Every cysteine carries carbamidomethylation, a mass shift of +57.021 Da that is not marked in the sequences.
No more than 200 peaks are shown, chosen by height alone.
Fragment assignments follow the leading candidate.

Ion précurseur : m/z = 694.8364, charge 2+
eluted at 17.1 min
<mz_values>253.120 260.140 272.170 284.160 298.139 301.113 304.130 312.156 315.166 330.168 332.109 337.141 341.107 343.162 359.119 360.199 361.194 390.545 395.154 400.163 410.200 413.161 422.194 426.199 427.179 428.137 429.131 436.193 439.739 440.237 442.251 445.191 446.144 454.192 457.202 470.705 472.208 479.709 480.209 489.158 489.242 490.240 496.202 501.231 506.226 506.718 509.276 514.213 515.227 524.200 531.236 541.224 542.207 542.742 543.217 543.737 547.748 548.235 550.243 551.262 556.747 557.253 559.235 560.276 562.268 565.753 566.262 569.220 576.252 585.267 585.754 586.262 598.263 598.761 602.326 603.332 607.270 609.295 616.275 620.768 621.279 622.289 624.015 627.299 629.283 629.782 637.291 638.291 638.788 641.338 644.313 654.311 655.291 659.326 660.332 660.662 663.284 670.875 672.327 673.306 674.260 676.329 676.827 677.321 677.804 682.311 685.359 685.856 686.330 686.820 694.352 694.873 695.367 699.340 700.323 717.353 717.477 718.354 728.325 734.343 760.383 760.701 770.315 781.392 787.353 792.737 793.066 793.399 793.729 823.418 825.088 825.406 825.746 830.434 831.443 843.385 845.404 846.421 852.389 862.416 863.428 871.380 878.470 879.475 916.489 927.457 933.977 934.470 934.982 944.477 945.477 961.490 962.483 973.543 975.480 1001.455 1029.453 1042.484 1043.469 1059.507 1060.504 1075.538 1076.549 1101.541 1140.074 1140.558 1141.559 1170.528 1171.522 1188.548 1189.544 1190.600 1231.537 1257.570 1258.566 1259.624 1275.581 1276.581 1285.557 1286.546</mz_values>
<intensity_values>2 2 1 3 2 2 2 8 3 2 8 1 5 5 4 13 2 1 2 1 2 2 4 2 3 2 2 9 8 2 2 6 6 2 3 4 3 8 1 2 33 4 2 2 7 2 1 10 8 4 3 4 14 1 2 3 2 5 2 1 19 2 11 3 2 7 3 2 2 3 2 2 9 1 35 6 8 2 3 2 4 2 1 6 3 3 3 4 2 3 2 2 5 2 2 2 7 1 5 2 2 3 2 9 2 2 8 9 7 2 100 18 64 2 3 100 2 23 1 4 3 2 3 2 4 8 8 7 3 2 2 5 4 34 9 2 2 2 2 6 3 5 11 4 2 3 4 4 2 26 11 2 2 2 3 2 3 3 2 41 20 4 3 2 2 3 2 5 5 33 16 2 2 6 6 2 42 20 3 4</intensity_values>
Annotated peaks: 360.199 y3 +NAR | 489.242 y4 +E | 602.326 y5 +I | 717.353 y6 +D | 830.434 y7 +L | 944.477 y8 +N | 1059.507 y9 +D | 1188.548 y10 +E | 1275.581 y11 +S | 638.291 y11^2+ | 330.168 b3 +ISE | 445.191 b4 +D | 559.235 b5 +N | 672.327 b6 +L | 787.353 b7 +D | 472.208 y4-NH3 | 699.340 y6-H2O | 700.323 y6-NH3 | 927.457 y8-NH3 | 1042.484 y9-NH3 | 1170.528 y10-H2O | 586.262 y10-NH3^2+ | 1257.570 y11-H2O | 629.283 y11-H2O^2+ | 629.782 y11-NH3^2+ | 312.156 b3-H2O | 427.179 b4-H2O | 541.224 b5-H2O | 542.207 b5-NH3 | 654.311 b6-H2O | 655.291 b6-NH3 | 770.315 b7-NH3 | 686.330 precursor-NH3^2+ | 332.109 internal-SED | 341.107 internal-EDN-H2O | 343.162 internal-DNL | 359.119 internal-EDN | 603.332 y5 M+1 | 638.788 y11^2+ M+1 | 718.354 y6 M+1 | 831.443 y7 M+1 | 945.477 y8 M+1 | 1060.504 y9 M+1 | 1171.522 y10-H2O M+1 | 1189.544 y10 M+1 | 1258.566 y11-H2O M+1 | 1276.581 y11 M+1
Matches: {"ISEDNLDIENAR": "50%", "LSEDNLDIENAR": "50%"}
Mass alone cannot separate the I and L versions.
Neutral mass: 1387.658 Da

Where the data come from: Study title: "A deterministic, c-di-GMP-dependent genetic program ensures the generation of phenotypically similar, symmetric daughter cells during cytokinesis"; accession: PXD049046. The material is from Myxococcus xanthus. Experimental condition: material: cells; treatment: biotin 100 µM and cephalexin 35 µg/ml; time: 4 h; medium: 1% CTT liquid medium; extract: streptavidin enrichment of biotinylated proteins, on-bead tryptic digest. Digestion protease: trypsin. Fragmentation: HCD; instrument: Orbitrap Exploris 480.